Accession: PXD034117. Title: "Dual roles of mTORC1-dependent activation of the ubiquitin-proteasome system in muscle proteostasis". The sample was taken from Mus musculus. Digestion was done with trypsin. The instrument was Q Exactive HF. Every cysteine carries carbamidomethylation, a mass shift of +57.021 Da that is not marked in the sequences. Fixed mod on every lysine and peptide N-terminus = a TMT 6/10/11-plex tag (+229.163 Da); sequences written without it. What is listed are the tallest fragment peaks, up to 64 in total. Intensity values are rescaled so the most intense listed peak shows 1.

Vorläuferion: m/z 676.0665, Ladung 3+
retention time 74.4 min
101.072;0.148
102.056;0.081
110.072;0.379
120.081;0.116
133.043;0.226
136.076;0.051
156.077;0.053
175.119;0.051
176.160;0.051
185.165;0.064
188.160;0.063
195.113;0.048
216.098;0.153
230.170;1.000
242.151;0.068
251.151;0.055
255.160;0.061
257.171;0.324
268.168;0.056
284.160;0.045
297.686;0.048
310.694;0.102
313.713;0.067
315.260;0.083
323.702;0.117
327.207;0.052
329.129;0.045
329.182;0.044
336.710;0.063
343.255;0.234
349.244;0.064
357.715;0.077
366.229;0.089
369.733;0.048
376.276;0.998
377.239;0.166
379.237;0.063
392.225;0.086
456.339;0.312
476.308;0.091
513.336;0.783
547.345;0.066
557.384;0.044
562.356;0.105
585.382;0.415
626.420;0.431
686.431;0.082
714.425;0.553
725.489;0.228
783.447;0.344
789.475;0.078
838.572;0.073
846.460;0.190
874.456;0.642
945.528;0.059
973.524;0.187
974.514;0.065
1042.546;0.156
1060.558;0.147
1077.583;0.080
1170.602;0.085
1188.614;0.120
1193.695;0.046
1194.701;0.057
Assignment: LIEECVSQIVLHK
Confidence: very strong
Other contenders: none
Calculated monoisotopic mass: 2025.1698 Da; Error: +3.9 ppm; Matched intensity: 76%; Bond coverage: 12 of 12; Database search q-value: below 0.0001; From protein: Protein diaphanous homolog 1 (Diaph1, O08808); Residues: 424-436; Measured neutral mass: 2025.178 Da
Explained peaks: 230.170 whole tag, 376.276 y1+, 513.336 y2+, 874.456 b5+, 714.425 b4+, 626.420 y3+, 585.382 b3+, 110.072 H immonium, 257.171 y2++, 456.339 b2+, 343.255 b1+, 725.489 y4+, 133.043 C(cam) immonium, 846.460 a5+, 973.524 b6+, 1042.546 b7-H2O+, 216.098 int. SQ, 101.072 Q immonium, 1060.558 b7+, 1188.614 b8+, 1170.602 b8-H2O+, 315.260 a1+, 686.431 a4+, 102.056 E immonium, 838.572 y5+, 242.151 int. QI, 313.713 y3++, 945.528 a6+, 251.151 int. LH, 329.182 int. SQI, 557.384 a3+